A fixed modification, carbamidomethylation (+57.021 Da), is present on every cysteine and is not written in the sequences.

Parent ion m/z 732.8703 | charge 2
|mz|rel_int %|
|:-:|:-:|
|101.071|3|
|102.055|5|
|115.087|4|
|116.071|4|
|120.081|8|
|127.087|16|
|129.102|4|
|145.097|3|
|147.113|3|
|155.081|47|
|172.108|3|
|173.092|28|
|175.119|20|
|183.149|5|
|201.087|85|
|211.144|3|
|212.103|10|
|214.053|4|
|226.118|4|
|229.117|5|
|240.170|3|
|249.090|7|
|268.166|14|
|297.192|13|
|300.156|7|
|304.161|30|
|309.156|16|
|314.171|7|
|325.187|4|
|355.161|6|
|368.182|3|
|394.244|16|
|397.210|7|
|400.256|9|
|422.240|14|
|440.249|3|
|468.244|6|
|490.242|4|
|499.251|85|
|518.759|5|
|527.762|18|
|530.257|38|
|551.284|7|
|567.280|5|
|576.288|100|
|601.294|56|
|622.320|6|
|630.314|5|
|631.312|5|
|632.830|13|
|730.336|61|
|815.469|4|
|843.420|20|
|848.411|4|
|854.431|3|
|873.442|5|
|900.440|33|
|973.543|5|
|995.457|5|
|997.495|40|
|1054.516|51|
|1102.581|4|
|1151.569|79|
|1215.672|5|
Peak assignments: 175.12 = y(1) +R | 304.16 = y(2) +E | 530.26 = y(4) +PE | 601.29 = y(5) +A | 730.34 = y(6) +E | 843.42 = y(7) +L | 900.44 = y(8) +G | 997.50 = y(9) +P | 499.25 = y(9)^2+ | 1054.52 = y(10) +G | 527.76 = y(10)^2+ | 1151.57 = y(11) +P | 576.29 = y(11)^2+ | 632.83 = y(12)^2+ +L | 201.09 = b(2) +AE | 314.17 = b(3) +L | 468.24 = b(5) +PG | 622.32 = b(7) +PG | 490.24 = y(9)-H2O^2+ | 518.76 = y(10)-H2O^2+ | 567.28 = y(11)-H2O^2+ | 173.09 = a(2) | 440.25 = a(5) | 127.09 = internal-PG-CO | 155.08 = internal-PG | 183.15 = internal-LP-CO | 211.14 = internal-LP | 212.10 = internal-GPG | 268.17 = internal-LPG | 300.16 = internal-GLE | 309.16 = internal-PGPG | 325.19 = internal-GPGL | 397.21 = internal-ELPG | 422.24 = internal-PGPGL | 551.28 = internal-PGPGLE | 102.06 = imm(E)
Rank 1: AELPGPGLEAPEER
Confidence in the match: 99%
Also possible: none
Modified residues: none | Elemental formula: C63H101N17O23 | Calculated mass: 1463.7256 Da | Share of listed intensity explained: 86% | Cleavages seen: 11 of 13 | Measured neutral mass: 1463.726 Da | Order taken from the database: A1-E2, P11-E12

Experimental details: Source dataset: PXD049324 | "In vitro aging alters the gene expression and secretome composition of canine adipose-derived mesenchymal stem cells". Source organism: Canis lupus familiaris. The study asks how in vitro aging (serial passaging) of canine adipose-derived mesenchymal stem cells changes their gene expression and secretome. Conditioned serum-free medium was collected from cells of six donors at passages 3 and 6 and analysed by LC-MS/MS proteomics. enzyme=trypsin. Acquisition was done on Q Exactive Plus.